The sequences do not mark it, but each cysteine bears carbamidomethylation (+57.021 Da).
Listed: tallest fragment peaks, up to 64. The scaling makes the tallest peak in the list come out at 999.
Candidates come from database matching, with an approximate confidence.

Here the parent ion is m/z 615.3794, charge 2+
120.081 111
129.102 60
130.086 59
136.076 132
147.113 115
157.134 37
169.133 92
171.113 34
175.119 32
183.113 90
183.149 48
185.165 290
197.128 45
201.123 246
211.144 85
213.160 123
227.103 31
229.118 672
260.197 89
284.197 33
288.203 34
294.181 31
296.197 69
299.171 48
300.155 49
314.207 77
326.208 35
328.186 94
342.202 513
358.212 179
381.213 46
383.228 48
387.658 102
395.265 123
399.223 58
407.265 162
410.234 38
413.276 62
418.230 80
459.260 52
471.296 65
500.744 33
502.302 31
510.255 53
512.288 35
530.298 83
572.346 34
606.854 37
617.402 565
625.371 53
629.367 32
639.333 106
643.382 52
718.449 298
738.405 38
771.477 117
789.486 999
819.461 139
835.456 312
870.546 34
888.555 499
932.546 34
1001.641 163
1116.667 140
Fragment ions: {"120.081": "Imm-F", "129.102": "y1-H2O", "130.086": "y1-NH3", "147.113": "y1", "171.113": "VA internal", "183.149": "PL-CO internal", "185.165": "LV-CO internal", "201.123": "a2", "211.144": "PL internal", "213.160": "LV internal", "229.118": "b2", "260.197": "y2", "284.197": "LVA internal", "314.207": "a3", "328.186": "N(+0.98)LV internal", "342.202": "b3", "358.212": "PLF internal", "383.228": "ATPL internal", "399.223": "N(+0.98)LVA internal", "407.265": "y3", "459.260": "TPLF internal", "471.296": "PLFL internal", "617.402": "y5", "718.449": "y6", "771.477": "y7-H2O", "789.486": "y7", "870.546": "y8-H2O", "888.555": "y8", "1001.641": "y9", "1116.667": "y10"}
Proposed sequence: LN(+0.98)LVATPLFLK (secure, 99%)
Molecular formula: C60H100N12O15; Intensity explained: 73%; Backbone bonds with an ion: 9 of 10; Source protein: Complement C5 (C5, P01031); Taxon: Homo sapiens; Neutral mass: 1228.744 Da; Stretches of unproven order: P7-L8

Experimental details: The sample was sourced from Homo sapiens. Proteins were cut into peptides with trypsin. Frag. method: HCD.